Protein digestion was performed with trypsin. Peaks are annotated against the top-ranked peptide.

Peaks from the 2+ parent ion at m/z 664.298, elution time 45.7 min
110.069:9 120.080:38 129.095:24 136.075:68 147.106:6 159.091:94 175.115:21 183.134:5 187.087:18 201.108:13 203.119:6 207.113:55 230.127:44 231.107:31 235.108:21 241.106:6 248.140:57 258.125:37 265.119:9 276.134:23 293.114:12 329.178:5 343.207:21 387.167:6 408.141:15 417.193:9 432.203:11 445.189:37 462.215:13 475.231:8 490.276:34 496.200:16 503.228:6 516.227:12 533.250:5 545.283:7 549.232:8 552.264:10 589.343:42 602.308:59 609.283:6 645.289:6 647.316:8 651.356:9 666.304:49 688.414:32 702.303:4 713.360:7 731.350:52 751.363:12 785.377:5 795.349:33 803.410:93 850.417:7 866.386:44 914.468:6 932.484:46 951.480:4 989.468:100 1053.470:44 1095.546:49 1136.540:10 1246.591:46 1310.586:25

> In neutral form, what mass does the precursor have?
(m/z − 1.00728) × 2 = 1326.581 Da.

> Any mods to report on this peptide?
Reportable modification: yes; oxidation on M10.

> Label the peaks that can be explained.
496.200  y4
609.283  y5
666.304  y6
795.349  y7
866.386  y8
276.134  b2
462.215  b3
533.250  b4
432.203  y4-CH4SO
545.283  y5-CH4SO
602.308  y6-CH4SO
731.350  y7-CH4SO
258.125  b2-H2O
445.189  b3-NH3
516.227  b4-NH3
248.140  a2
387.167  int WAE
120.080  immonium F
159.091  immonium W

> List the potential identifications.
  QFWAEGICAM(ox)R (99%)

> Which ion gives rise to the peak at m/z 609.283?
m/z 609.283 is labelled y5, which refers to the last 5 residues (ICAMR), charge 1+.

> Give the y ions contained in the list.
y4, y5, y6, y7 and y8.

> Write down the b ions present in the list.
b2, b3 and b4.

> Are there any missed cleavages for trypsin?
Count: 0.